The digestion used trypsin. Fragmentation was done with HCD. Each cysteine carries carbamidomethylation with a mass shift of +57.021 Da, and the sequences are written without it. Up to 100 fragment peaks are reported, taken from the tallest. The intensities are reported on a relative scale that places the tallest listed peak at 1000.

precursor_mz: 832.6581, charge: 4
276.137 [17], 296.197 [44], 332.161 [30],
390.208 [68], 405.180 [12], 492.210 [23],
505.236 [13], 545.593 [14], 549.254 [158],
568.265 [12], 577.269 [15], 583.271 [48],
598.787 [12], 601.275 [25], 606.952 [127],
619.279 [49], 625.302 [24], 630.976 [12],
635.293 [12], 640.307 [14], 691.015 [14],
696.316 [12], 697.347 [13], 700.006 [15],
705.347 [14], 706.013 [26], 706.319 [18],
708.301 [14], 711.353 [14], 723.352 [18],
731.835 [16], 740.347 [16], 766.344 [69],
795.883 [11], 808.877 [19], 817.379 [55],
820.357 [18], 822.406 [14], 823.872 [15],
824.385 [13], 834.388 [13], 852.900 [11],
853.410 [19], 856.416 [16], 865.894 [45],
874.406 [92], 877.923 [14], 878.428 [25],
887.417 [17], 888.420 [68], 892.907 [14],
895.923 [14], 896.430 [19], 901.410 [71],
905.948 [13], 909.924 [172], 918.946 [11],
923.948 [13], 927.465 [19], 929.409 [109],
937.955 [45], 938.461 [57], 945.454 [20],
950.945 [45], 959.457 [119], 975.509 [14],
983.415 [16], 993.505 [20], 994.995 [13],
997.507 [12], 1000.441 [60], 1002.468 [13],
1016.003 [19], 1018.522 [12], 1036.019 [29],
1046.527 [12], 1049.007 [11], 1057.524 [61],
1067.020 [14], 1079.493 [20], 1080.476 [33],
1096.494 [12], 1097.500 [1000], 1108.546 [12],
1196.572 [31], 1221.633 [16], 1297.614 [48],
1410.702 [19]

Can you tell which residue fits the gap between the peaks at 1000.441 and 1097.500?
The spacing of 97.059 matches proline (P), whose residue mass is 97.053.

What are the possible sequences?
M(+15.99)KETAENYLGHTAK(+43.01)NAVITVPAYFNDSQR
ID confidence: 99%
Next best: none

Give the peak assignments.
390.208: y3
505.236: y4
619.279: y5
766.344: y6
929.409: y7
1000.441: y8
1097.500: y9
549.254: y9^2
1196.572: y10
598.787: y10^2
1297.614: y11
1410.702: y12
276.137: b2
405.180: b3
577.269: b5
820.357: b7
983.415: b8
492.210: b8^2
1096.494: b9
696.316: b12^2
731.835: b13^2
817.379: b14^2
874.406: b15^2
583.271: b15^3
909.924: b16^2
606.952: b16^3
959.457: b17^2
1016.003: b18^2
711.353: b19^3
601.275: y5-H2O
1079.493: y9-H2O
1080.476: y9-NH3
640.307: y11-H2O^2
697.347: y12-NH3^2
808.877: b14-NH3^2
865.894: b15-NH3^2
901.410: b16-NH3^2
950.945: b17-NH3^2
1057.524: b19-H2O^2
332.161: internal PAY
708.301: internal PAYFND

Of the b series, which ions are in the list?
b2, b3, b5, b7, b8, b9, b12, b13, b14, b15, b16, b17, b18 and b19.

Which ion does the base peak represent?
The signal at m/z 1097.500 is annotated y9: the last 9 residues (PAYFNDSQR), charge 1+.

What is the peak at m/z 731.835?
m/z: 731.835 | Ion: b13^2 | Description: the first 13 residues (MKETAENYLGHTA), charge 2+